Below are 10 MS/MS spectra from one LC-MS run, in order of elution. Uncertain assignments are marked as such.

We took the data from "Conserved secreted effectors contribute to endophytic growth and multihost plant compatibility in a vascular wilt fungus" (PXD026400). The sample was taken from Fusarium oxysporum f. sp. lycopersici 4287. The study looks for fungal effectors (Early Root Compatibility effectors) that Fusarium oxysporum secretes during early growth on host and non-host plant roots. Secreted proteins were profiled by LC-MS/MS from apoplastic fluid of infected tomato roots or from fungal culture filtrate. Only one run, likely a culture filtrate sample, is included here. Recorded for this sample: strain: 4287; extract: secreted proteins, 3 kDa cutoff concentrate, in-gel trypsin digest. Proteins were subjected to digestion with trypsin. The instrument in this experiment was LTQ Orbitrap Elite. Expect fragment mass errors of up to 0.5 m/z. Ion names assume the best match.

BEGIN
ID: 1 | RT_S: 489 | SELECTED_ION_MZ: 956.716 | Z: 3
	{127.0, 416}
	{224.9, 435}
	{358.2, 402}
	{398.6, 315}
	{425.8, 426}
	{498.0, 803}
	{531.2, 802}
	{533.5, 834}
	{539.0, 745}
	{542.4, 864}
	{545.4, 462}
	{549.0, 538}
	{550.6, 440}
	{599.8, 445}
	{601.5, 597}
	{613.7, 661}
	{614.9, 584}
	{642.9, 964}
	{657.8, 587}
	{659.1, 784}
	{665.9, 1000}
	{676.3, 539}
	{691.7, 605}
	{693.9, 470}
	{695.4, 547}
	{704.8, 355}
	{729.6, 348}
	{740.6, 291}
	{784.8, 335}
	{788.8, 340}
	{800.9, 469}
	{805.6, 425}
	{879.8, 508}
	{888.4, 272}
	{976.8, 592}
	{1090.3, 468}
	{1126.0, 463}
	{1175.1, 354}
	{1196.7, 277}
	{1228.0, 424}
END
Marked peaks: nothing assigned
Candidate: no confident match

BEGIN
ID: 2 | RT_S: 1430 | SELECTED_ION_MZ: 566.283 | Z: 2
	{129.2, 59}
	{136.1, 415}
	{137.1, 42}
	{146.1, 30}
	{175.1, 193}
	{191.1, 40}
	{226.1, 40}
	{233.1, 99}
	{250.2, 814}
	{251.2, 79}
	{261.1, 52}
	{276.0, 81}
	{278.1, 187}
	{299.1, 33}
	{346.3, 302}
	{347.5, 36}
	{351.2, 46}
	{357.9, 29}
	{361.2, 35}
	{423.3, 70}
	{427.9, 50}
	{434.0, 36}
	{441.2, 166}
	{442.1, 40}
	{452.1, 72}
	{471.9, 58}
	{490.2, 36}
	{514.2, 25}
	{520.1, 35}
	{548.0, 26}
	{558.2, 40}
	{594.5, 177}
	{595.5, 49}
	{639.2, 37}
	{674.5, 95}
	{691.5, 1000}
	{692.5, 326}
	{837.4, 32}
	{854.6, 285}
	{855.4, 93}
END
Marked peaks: 136.1 imm. Y | 175.1 y1 | 250.2 a2 | 261.1 b2-NH3 | 278.1 b2 | 346.3 y6²⁺ | 423.3 b3-H2O | 427.9 y7²⁺ | 441.2 b3 | 442.1 b3+i | 594.5 y5 | 674.5 y6-NH3 | 691.5 y6 | 692.5 y6+i | 854.6 y7 | 855.4 y7+i
Candidate: NYYPGAYKR
How sure: 95%
Competing matches: none
Mods: none | Bonds covered: 4 of 8 | Order not fixed by the main ion series: N1-Y2, G5-K8

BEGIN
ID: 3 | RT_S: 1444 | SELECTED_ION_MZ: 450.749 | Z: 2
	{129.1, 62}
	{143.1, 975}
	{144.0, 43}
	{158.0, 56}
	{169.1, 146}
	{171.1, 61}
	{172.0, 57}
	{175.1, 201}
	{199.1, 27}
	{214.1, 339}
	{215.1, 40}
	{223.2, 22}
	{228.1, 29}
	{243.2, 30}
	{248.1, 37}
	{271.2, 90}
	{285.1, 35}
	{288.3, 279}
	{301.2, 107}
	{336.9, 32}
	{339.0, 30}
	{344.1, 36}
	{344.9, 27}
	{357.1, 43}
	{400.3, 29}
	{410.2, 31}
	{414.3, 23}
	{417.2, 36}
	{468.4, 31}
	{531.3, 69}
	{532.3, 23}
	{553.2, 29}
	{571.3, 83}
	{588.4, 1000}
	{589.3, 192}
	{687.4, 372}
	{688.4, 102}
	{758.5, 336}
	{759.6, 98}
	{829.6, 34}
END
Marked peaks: 143.1 b2 | 158.0 y1-NH3 | 175.1 y1 | 214.1 b3 | 271.2 y2-NH3 | 288.3 y2 | 400.3 y3-NH3 | 417.2 y3 | 531.3 y4 | 532.3 y4+i | 571.3 y5-NH3 | 588.4 y5 | 589.3 y5+i | 687.4 y6 | 688.4 y6+i | 758.5 y7 | 759.6 y7+i | 829.6 y8
Candidate: AAAVGNELR
How sure: 99%
Competing matches: none
Mods: none | Bonds covered: 8 of 8 | Order not fixed by the main ion series: none

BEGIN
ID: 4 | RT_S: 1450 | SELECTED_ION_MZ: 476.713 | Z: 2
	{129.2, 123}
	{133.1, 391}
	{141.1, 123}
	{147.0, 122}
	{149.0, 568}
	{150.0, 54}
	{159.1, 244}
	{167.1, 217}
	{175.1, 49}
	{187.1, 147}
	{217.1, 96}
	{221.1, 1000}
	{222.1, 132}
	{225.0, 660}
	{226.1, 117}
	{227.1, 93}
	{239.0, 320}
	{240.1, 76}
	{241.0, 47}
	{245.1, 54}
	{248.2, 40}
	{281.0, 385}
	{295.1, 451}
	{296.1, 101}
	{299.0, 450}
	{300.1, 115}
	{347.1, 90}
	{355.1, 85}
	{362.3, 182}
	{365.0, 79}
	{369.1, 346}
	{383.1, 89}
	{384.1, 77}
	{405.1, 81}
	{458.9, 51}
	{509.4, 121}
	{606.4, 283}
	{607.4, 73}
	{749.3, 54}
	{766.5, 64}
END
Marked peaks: 129.2 y1-H2O | 147.0 y1 | 159.1 a2 | 187.1 b2 | 347.1 b3 | 362.3 y3 | 509.4 y4 | 606.4 y5 | 607.4 y5+i | 749.3 y6-NH3 | 766.5 y6
Candidate: GEC[Carbamidomethyl]PFSQK
How sure: 85%
Competing matches: another sequence or form, probability 15%
Mods: carbamidomethylation on C3 | Bonds covered: 5 of 7 | Order not fixed by the main ion series: G1-E2, S6-Q7

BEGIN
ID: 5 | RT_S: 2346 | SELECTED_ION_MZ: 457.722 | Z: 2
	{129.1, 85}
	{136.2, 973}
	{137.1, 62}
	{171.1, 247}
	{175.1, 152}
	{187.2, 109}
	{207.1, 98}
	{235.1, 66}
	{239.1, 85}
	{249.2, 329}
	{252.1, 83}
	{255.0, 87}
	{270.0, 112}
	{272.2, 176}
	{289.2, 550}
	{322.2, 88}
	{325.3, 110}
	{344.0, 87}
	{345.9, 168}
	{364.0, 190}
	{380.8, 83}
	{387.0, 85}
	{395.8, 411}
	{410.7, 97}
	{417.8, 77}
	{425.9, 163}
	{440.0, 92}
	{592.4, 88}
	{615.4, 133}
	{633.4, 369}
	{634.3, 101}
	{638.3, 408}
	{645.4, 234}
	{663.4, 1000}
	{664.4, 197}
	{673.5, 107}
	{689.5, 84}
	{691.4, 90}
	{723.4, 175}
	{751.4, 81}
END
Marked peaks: 175.1 y1 | 249.2 a2 | 272.2 y2-NH3 | 289.2 y2 | 364.0 b3 | 638.3 y5 | 751.4 y6
Candidate: YLSFDNR
How sure: 80%
Competing matches: another sequence or form, probability 20%

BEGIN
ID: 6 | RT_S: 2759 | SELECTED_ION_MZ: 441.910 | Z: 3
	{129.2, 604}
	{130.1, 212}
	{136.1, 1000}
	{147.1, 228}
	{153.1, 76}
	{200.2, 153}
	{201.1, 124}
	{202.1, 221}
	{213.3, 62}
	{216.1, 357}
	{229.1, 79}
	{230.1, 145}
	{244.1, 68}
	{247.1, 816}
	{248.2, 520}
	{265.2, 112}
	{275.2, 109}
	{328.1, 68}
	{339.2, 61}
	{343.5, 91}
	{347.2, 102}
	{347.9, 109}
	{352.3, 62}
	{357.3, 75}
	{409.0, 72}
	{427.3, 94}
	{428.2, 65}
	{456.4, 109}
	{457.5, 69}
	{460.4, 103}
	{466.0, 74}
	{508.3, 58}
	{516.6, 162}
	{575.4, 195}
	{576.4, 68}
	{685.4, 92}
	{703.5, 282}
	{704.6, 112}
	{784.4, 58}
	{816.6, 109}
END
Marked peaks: 129.2 y1-H2O | 136.1 imm. Y | 147.1 y1 | 230.1 y2-H2O | 265.2 a2 | 275.2 b2-H2O | 347.2 y3 | 352.3 y6²⁺ | 409.0 y7²⁺ | 460.4 y4 | 466.0 y8²⁺ | 508.3 b4 | 516.6 y9²⁺ | 575.4 y5 | 576.4 y5+i | 685.4 y6-H2O | 703.5 y6 | 704.6 y6+i | 816.6 y7
Candidate: EYTNIKDLVTK
How sure: 99%
Competing matches: none
Mods: none | Bonds covered: 8 of 10 | Order not fixed by the main ion series: E1-Y2, V9-T10

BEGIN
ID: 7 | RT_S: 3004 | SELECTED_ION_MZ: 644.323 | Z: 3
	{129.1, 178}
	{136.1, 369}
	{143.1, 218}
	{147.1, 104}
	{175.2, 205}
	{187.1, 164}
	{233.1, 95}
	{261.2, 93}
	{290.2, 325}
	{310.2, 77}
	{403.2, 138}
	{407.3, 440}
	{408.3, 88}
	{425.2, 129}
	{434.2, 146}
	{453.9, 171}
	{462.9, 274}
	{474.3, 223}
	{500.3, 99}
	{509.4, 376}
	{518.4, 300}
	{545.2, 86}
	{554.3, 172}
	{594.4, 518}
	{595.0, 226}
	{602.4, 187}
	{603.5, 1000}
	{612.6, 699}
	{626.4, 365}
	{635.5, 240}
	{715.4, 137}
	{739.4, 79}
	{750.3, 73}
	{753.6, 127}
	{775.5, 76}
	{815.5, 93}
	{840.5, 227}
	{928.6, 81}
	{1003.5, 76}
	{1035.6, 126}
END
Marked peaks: 129.1 y1-H2O | 136.1 imm. Y | 147.1 y1 | 187.1 a2 | 310.2 y2 | 407.3 y3 | 408.3 y3+i | 554.3 y4 | 715.4 b7 | 753.6 y6 | 840.5 y7 | 928.6 b9 | 1003.5 y8
Candidate: ITDKAGEVNYSAQFPYK
How sure: 99%
Competing matches: none
Mods: none | Bonds covered: 8 of 16 | Order not fixed by the main ion series: I1-E7, V8-N9, A12-Q13

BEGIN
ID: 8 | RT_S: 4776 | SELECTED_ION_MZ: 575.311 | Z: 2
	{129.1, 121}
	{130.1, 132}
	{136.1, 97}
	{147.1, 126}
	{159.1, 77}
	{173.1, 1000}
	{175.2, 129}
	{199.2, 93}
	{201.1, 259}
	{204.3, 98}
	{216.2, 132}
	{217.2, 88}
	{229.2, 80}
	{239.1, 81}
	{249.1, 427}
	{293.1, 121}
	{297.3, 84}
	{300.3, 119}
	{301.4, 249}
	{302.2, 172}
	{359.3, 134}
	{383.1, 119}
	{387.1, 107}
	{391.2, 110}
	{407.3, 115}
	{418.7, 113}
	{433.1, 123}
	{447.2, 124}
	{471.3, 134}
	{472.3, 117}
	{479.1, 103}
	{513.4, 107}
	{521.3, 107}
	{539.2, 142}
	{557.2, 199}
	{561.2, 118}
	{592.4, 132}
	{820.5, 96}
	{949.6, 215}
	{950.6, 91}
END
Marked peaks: 129.1 y1-H2O | 130.1 y1-NH3 | 147.1 y1 | 173.1 a2 | 201.1 b2 | 407.3 y3 | 521.3 y4 | 592.4 y5 | 820.5 y7 | 949.6 y8 | 950.6 y8+i
Candidate: TVEDLANFIK
How sure: 98%
Competing matches: none
Mods: none | Bonds covered: 6 of 9 | Order not fixed by the main ion series: T1-V2, D4-L5, F8-I9

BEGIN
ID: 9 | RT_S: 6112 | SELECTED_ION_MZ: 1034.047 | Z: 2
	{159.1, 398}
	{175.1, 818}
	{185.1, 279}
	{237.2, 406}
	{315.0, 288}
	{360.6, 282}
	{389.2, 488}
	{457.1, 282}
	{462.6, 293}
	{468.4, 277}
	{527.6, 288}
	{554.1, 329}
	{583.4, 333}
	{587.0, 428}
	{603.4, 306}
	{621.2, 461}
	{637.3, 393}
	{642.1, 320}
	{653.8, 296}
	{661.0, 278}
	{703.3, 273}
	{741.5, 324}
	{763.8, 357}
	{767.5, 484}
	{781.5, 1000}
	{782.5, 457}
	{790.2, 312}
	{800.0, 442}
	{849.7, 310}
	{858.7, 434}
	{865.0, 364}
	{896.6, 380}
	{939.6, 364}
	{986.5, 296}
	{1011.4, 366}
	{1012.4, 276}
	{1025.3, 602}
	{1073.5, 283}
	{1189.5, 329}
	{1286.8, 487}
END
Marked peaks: 175.1 y1 | 185.1 b2 | 389.2 b4 | 642.1 y11²⁺ | 767.5 b8-H2O | 781.5 y7 | 782.5 y7+i | 896.6 y8 | 1011.4 y9 | 1012.4 y9+i | 1025.3 prec-H2O²⁺ | 1286.8 b12
Candidate: IAFGLLGLRDDDFASTISR
How sure: 90%
Competing matches: none
Mods: none | Bonds covered: 7 of 18 | Order not fixed by the main ion series: I1-A2, F3-G4, L5-L8, R9-D10, F13-S18

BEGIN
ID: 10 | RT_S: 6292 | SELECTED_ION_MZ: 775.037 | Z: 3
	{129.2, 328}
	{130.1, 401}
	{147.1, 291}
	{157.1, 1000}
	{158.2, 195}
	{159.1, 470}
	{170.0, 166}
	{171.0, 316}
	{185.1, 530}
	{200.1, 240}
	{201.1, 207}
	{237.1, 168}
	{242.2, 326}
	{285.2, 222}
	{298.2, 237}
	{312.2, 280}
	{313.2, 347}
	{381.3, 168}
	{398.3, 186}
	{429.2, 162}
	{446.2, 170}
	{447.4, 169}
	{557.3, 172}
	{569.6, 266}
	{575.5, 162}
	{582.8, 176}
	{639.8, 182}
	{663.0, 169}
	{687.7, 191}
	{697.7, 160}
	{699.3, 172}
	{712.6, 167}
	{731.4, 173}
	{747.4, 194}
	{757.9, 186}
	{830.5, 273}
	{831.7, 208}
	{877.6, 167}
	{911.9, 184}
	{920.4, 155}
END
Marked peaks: nothing assigned
Candidate: none found